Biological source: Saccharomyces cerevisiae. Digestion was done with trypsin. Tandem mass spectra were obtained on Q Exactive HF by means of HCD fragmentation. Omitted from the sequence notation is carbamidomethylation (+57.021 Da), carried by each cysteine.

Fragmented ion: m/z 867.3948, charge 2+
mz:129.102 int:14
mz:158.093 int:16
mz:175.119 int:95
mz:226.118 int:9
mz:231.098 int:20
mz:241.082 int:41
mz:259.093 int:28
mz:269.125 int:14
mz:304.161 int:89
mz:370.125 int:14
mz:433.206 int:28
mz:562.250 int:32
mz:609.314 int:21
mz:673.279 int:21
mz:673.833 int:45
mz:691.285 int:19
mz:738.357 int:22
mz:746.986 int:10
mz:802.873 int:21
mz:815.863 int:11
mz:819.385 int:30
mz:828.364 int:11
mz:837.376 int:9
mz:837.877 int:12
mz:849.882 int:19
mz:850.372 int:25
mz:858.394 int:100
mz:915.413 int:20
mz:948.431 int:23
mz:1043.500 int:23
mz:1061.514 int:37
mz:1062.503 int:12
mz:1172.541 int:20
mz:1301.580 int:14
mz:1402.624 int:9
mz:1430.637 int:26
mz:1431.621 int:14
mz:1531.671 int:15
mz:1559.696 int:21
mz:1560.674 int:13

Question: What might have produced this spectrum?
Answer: EEEERLEKEEEER - 0.99

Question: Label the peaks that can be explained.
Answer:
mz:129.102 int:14 [?]
mz:158.093 int:16 [y(1)-NH3]
mz:175.119 int:95 [y(1)]
mz:226.118 int:9 [?]
mz:231.098 int:20 [a(2)]
mz:241.082 int:41 [b(2)-H2O]
mz:259.093 int:28 [b(2)]
mz:269.125 int:14 [?]
mz:304.161 int:89 [y(2)]
mz:370.125 int:14 [b(3)-H2O]
mz:433.206 int:28 [y(3)]
mz:562.250 int:32 [y(4)]
mz:609.314 int:21 [y(9)++]
mz:673.279 int:21 [b(5)]
mz:673.833 int:45 [y(10)++]
mz:691.285 int:19 [y(5)]
mz:738.357 int:22 [y(11)++]
mz:746.986 int:10 [?]
mz:802.873 int:21 [y(12)++]
mz:815.863 int:11 [?]
mz:819.385 int:30 [y(6)]
mz:828.364 int:11 [?]
mz:837.376 int:9 [?]
mz:837.877 int:12 [?]
mz:849.882 int:19 [?]
mz:850.372 int:25 [?]
mz:858.394 int:100 [parent-H2O++]
mz:915.413 int:20 [b(7)]
mz:948.431 int:23 [y(7)]
mz:1043.500 int:23 [b(8)]
mz:1061.514 int:37 [y(8)]
mz:1062.503 int:12 [?]
mz:1172.541 int:20 [b(9)]
mz:1301.580 int:14 [b(10)]
mz:1402.624 int:9 [?]
mz:1430.637 int:26 [b(11)]
mz:1431.621 int:14 [?]
mz:1531.671 int:15 [a(12)]
mz:1559.696 int:21 [b(12)]
mz:1560.674 int:13 [?]